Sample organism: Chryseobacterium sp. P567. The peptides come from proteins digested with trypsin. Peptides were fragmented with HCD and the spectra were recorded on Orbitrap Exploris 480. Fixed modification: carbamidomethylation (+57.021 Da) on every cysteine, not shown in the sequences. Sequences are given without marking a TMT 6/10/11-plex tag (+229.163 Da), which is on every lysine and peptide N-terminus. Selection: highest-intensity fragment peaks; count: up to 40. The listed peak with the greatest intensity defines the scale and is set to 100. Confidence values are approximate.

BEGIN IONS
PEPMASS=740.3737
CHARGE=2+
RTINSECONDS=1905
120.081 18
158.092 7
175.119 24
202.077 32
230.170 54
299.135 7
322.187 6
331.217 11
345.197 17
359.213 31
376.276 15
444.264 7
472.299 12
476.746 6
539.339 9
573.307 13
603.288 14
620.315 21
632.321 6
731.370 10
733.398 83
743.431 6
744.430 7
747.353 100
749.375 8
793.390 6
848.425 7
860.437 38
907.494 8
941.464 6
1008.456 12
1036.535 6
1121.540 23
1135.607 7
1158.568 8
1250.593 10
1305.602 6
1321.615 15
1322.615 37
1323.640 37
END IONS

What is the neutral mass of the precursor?
1478.733 Da, where the mass equals 2 times (m/z − 1.00728).

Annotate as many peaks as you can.
120.08 immonium F, 158.09 y1-NH3, 175.12 y1, 230.17 intact tag, 299.14 internal-PSN, 322.19 y2, 331.22 a1, 359.21 b1, 472.30 b2, 603.29 y5-NH3, 620.32 y5, 632.32 b3, 731.37 prec-H2O++, 733.40 y6, 747.35 b4, 848.43 y7, 860.44 b5, 1008.46 y8, 1121.54 y9, 1158.57 b8

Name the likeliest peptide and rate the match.
ELCDLPSNFR
Conf.: 99%
Close rivals: none found

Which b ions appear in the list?
b1, b2, b3, b4, b5 and b8.

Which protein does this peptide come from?
Carbamoyl phosphate synthase small chain (carA, A0A411DL19, Chryseobacterium indologenes), residues 82 to 91 (other genes whose proteins hold it: 1).

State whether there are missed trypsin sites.
No, none.

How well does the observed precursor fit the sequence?
Calculated m/z: 740.3768; error: -4.2 ppm.